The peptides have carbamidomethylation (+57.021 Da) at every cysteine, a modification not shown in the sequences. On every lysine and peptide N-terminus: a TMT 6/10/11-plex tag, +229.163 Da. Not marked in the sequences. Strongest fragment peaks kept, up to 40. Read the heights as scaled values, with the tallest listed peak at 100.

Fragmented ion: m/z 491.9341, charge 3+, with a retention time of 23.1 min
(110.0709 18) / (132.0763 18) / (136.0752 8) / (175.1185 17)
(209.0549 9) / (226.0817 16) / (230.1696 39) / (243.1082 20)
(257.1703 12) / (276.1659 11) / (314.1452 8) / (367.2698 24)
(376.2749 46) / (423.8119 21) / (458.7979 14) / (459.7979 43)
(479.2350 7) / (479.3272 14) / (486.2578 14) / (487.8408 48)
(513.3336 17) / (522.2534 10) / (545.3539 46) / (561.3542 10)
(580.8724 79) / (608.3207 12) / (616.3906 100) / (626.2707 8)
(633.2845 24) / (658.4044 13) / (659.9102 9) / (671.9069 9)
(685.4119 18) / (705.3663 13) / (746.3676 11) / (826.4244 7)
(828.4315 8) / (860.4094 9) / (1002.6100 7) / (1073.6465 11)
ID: DCQLNTHK - 99%
Monoisotopic mass: 1472.7811 Da | Error: -0.5 ppm | Backbone bonds with an ion: 5 of 7 | Protein match: Tripartite motif containing 28 (TRIM28, A0ABI8AP92) | Neutral mass: 1472.780 Da
Peak identities: y1 = 376.2749; cleaved tag = 230.1696; b3 = 633.2845; Imm-H = 110.0709; y2 = 513.3336; precursor-NH3+++ = 486.2578; y2++ = 257.1703; b4 = 746.3676; b5 = 860.4094

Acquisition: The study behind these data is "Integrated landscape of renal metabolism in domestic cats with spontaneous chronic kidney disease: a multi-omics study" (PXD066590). The sample was obtained from Felis catus. Sample conditions: material: kidney cortex. Proteins were subjected to digestion with trypsin. The peptides were measured on Orbitrap Fusion Lumos.